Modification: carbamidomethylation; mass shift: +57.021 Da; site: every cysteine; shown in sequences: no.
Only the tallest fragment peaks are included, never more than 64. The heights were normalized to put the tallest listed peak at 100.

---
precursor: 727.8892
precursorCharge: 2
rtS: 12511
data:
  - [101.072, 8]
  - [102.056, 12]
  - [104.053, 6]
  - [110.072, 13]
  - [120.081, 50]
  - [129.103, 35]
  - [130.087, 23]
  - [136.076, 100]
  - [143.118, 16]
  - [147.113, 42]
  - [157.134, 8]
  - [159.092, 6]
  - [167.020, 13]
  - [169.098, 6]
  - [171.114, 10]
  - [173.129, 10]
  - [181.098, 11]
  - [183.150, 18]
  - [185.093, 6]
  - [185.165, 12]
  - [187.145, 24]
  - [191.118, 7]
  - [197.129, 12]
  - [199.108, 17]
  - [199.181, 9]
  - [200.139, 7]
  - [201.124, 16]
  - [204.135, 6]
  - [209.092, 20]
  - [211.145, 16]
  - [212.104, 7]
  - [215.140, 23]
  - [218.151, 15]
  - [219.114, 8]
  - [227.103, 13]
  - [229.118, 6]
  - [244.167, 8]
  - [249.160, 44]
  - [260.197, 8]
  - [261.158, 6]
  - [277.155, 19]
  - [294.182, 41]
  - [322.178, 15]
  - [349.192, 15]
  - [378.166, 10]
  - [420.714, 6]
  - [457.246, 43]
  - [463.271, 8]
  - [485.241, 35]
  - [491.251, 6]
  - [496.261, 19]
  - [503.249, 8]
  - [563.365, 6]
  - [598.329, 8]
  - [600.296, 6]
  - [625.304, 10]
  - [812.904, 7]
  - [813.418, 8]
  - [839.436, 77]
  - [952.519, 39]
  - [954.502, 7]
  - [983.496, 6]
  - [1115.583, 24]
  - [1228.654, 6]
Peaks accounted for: {"102.056": "a1", "104.053": "immonium M", "120.081": "immonium F", "129.103": "y1-H2O", "130.087": "y1-NH3", "136.076": "immonium Y", "147.113": "y1", "183.150": "internal-PI-CO", "187.145": "internal-IT-CO", "197.129": "internal-IT-H2O", "199.108": "a2", "200.139": "y2-H2O", "201.124": "y2-NH3", "209.092": "b2-H2O", "211.145": "internal-PI", "215.140": "internal-IT", "218.151": "y2", "227.103": "b2", "249.160": "internal-IY-CO", "277.155": "internal-IY", "322.178": "b3-H2O", "349.192": "y3", "378.166": "internal-TEF", "485.241": "b4-H2O", "491.251": "internal-ITEF", "496.261": "y4", "503.249": "b4", "598.329": "b5-H2O", "625.304": "y5", "839.436": "y7", "952.519": "y8", "1115.583": "y9"}
ID: EPIYIITEFMAK (99%)
PTMs: none
Formula: C69H107N13O19S
Precursor error: +7.7 ppm
Share of listed intensity explained: 70%
Backbone bonds with an ion: 9 of 11
Protein: Tyrosine-protein kinase HCK (HCK, P08631)
Order not shown by the fragments: E1-P2, I6-T7

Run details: In terms of species, the sample is from Homo sapiens. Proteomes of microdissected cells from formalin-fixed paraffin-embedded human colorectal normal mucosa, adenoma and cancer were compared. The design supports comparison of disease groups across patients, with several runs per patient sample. The peptides result from digestion with trypsin. MS/MS fragmentation: HCD.